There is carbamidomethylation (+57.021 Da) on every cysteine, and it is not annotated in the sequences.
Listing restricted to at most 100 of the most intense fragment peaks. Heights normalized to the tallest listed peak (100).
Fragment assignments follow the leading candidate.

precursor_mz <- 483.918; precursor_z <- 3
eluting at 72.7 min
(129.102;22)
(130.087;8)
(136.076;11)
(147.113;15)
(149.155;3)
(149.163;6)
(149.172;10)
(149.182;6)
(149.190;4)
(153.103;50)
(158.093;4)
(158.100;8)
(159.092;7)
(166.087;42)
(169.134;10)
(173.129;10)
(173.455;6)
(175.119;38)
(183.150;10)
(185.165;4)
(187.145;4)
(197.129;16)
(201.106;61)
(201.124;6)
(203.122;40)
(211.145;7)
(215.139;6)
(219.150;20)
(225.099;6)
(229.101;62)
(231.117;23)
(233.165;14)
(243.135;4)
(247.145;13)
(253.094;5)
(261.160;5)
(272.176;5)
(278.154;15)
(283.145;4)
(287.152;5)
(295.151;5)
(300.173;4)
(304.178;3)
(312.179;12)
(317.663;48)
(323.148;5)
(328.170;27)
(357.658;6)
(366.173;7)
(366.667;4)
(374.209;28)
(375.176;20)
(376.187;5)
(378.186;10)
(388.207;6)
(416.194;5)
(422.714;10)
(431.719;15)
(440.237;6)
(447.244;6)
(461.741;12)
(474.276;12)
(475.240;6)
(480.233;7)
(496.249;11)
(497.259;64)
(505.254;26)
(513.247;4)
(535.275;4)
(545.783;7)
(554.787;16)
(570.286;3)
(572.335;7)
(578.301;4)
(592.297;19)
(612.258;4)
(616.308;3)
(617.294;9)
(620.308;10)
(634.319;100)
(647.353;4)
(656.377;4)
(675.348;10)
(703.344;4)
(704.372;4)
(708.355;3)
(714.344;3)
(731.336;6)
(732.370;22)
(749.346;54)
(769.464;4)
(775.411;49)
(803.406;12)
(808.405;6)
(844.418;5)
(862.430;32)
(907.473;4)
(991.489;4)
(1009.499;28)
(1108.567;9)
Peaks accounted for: 175.119 y1+, 312.179 y2+, 440.237 y3+, 497.259 y4+, 634.319 y5+, 317.663 y5++, 749.346 y6+, 375.176 y6++, 862.430 y7+, 431.719 y7++, 1009.499 y8+, 505.254 y8++, 1108.567 y9+, 554.787 y9++, 620.308 y10++, 211.145 b2+, 158.093 y1-NH3+, 295.151 y2-NH3+, 480.233 y4-NH3+, 617.294 y5-NH3+, 366.667 y6-NH3++, 183.150 a2+, 323.148 internal-HGQ, 328.170 internal-PMV, 376.187 internal-FLN[+0.9840], 378.186 internal-MVF, 475.240 internal-PMVF, 513.247 internal-FLN[+0.9840]H
Top candidate: IPMVFLN[+0.9840]HGQHR (prob. 0.99)
Share of listed intensity explained: 41%
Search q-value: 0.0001

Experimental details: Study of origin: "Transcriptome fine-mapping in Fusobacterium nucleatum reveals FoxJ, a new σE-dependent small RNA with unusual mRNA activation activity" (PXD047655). Organism of origin: Fusobacterium nucleatum subsp. nucleatum ATCC 23726. Sample conditions: strain: ATCC 23726; material: cells; genome: NZ_CP028109.1. Cleaved with trypsin. Instrument: Orbitrap Fusion, HCD.